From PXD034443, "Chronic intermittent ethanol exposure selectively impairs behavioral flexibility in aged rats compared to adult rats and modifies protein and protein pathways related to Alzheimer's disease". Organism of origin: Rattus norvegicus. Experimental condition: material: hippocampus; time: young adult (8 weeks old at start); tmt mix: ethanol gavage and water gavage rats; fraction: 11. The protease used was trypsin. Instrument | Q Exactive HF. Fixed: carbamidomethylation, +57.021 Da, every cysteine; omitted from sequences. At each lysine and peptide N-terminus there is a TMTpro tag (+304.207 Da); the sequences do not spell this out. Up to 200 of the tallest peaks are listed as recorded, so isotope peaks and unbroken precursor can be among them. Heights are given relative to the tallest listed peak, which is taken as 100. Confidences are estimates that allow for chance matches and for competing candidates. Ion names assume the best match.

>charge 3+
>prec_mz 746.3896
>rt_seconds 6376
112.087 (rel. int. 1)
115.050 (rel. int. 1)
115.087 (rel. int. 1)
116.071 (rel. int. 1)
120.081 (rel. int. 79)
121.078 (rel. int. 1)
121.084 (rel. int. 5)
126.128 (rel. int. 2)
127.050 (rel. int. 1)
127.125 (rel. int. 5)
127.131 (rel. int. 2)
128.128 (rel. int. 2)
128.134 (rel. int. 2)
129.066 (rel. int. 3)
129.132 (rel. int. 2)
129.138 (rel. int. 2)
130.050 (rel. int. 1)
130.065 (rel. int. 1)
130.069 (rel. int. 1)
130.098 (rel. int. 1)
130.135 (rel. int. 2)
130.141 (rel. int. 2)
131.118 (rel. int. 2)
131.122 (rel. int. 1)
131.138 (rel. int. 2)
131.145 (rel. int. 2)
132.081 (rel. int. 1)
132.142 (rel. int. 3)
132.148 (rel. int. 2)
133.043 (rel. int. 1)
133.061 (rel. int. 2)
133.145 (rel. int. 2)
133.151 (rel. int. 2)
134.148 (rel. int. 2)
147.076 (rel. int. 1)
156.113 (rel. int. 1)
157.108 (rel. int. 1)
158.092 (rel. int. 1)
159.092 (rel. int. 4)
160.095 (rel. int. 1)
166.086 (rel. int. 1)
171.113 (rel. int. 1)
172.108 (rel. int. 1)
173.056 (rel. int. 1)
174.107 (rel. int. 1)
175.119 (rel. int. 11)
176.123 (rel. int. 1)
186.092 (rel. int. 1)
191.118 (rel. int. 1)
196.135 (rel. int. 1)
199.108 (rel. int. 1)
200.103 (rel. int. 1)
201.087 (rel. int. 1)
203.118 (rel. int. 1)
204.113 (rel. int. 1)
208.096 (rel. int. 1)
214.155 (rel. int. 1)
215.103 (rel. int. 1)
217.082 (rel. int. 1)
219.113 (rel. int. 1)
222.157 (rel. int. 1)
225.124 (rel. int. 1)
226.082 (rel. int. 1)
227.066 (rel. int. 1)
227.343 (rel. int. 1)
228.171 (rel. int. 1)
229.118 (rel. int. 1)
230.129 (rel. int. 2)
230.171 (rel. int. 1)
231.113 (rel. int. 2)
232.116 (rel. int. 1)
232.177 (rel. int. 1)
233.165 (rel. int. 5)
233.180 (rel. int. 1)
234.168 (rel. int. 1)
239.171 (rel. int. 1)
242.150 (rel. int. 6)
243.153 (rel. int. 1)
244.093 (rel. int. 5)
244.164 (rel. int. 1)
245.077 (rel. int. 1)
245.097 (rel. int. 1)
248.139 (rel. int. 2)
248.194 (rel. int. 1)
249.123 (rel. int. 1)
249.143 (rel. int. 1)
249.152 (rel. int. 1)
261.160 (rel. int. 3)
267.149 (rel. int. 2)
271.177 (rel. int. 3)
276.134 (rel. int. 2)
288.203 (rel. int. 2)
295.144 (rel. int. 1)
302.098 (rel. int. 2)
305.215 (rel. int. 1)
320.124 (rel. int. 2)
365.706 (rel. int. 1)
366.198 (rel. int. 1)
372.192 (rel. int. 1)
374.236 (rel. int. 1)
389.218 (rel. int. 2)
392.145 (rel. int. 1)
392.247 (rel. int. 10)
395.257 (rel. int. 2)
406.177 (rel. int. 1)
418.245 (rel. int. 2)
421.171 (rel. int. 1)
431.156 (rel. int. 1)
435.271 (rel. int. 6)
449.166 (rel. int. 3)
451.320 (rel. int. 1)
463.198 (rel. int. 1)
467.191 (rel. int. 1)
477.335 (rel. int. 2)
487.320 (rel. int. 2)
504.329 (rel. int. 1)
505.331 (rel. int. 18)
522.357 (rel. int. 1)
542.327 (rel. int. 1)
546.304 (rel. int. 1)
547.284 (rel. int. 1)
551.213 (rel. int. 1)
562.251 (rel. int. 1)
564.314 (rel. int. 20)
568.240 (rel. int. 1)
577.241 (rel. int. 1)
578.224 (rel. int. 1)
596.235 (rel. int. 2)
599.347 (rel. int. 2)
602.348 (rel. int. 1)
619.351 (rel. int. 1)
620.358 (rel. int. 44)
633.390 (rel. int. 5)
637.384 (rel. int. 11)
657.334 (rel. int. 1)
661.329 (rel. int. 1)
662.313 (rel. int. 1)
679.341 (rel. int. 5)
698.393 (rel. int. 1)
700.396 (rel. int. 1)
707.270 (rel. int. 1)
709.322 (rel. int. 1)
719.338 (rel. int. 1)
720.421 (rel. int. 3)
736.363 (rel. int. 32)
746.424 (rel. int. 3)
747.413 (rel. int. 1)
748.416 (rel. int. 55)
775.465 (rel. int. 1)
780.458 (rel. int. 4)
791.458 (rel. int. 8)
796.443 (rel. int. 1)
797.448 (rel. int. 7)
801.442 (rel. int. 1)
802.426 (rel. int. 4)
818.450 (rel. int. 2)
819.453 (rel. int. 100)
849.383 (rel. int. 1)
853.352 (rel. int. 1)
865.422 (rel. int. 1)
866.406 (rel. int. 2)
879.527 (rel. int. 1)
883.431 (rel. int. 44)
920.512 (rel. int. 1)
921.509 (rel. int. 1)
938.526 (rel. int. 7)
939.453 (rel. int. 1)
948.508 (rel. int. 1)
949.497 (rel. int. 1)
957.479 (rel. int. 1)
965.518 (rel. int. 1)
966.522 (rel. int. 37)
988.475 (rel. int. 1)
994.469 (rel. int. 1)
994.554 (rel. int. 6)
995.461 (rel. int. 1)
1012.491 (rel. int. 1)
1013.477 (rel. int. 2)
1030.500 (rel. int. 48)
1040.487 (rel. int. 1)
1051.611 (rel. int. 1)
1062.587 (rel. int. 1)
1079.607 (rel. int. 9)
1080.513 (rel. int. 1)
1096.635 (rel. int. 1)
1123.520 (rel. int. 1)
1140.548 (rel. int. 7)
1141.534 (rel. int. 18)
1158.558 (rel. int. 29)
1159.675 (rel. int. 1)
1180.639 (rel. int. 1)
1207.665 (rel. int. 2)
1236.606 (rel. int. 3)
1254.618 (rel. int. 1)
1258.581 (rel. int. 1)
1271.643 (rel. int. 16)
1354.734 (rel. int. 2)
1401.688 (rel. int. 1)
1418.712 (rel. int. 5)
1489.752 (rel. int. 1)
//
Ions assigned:
175.119	y1+
288.203	y2+
435.271	y3+
564.314	y4+
679.341	y5+
736.363	y6+
883.431	y7+
1030.500	y8+
1158.558	y9+
1271.643	y10+
1418.712	y11+
1489.752	y12+
392.247	b1+
505.331	b2+
620.358	b3+
748.416	b4+
819.453	b5+
966.522	b6+
1079.607	b7+
1207.665	b8+
1354.734	b9+
157.108	y1-H2O+
158.092	y1-NH3+
271.177	y2-NH3+
418.245	y3-NH3+
546.304	y4-H2O+
547.284	y4-NH3+
661.329	y5-H2O+
662.313	y5-NH3+
719.338	y6-NH3+
865.422	y7-H2O+
866.406	y7-NH3+
1012.491	y8-H2O+
1013.477	y8-NH3+
1140.548	y9-H2O+
1141.534	y9-NH3+
1254.618	y10-NH3+
1401.688	y11-NH3+
487.320	b2-H2O+
602.348	b3-H2O+
801.442	b5-H2O+
802.426	b5-NH3+
948.508	b6-H2O+
949.497	b6-NH3+
1062.587	b7-NH3+
477.335	a2+
720.421	a4+
791.458	a5+
938.526	a6+
1051.611	a7+
172.108	int. QA-CO
173.056	int. GD
191.118	int. AF-CO
200.103	int. QA
214.155	int. LQ-CO
217.082	int. DE-CO
219.113	int. AF
227.066	int. DE-H2O
229.118	int. ID
233.165	int. FL-CO
242.150	int. LQ
244.093	int. DQ
245.077	int. DE
248.139	int. QF-CO
261.160	int. FL
267.149	int. FF-CO
276.134	int. QF
295.144	int. FF
302.098	int. GDE
320.124	int. FGD
389.218	int. FLQ
392.145	int. DEF
449.166	int. FGDE
467.191	int. FFGD
112.087	immonium R-NH3
120.081	immonium F
305.215	whole tag
126.128	tag reporter
127.125	tag reporter
127.131	tag reporter
128.128	tag reporter
128.134	tag reporter
129.132	tag reporter
129.138	tag reporter
130.135	tag reporter
130.141	tag reporter
131.138	tag reporter
131.145	tag reporter
132.142	tag reporter
132.148	tag reporter
133.145	tag reporter
133.151	tag reporter
134.148	tag reporter
121.084	immonium F iso1
176.123	y1+ iso1
234.168	int. FL-CO iso1
243.153	int. LQ iso1
245.097	int. DQ iso1
249.143	int. QF-CO iso1
Suggested sequence: SIDQAFLQFFGDEFLR - 99%
Precursor mass error: -0.9 ppm | Matched intensity: 87% | Backbone bonds with an ion: 15 of 15 | Protein match: Protein SCAI (Scai, A0A8I6GB80) | Measured neutral mass: 2236.147 Da | Order not shown by the fragments: none